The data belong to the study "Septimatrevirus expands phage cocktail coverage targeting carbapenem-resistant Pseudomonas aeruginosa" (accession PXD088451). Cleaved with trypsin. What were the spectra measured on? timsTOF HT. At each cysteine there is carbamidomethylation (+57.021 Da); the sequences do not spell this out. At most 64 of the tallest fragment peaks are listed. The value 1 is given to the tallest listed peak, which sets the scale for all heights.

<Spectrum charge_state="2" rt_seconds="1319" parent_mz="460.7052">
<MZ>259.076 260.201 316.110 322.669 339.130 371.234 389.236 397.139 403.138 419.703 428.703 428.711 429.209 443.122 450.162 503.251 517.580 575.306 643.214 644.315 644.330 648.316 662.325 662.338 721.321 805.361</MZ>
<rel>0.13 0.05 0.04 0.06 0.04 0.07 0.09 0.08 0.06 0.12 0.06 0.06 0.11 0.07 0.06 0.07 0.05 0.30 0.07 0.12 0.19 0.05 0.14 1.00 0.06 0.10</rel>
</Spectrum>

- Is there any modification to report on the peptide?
  Yes. Modification list: cyclisation to pyroglutamate on the N-terminus and oxidation on M2.

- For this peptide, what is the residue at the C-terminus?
  That is lysine (K).

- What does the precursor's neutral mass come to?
  919.396 Da. Working: subtract the proton mass 1.00728 from the m/z, then multiply by 2.

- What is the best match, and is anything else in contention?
  [Gln->pyro-Glu]-QM[Oxidation]SDAELK
Match probability: 95%

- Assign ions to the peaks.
  b2 at 259.08 | y2 at 260.20 | y6-H2O^2 at 322.67 | y3-H2O at 371.23 | y3 at 389.24 | b4-CH4SO at 397.14 | precursor-CH4SO^2 at 428.71 | b4-H2O at 443.12 | y5 at 575.31 | b6-H2O at 643.21 | y6-H2O at 644.33 | y6 at 662.34

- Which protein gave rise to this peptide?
  Baseplate protein J-like barrel domain-containing protein (A0A6M4B7M4, Pseudomonas phage), residues 184 to 191.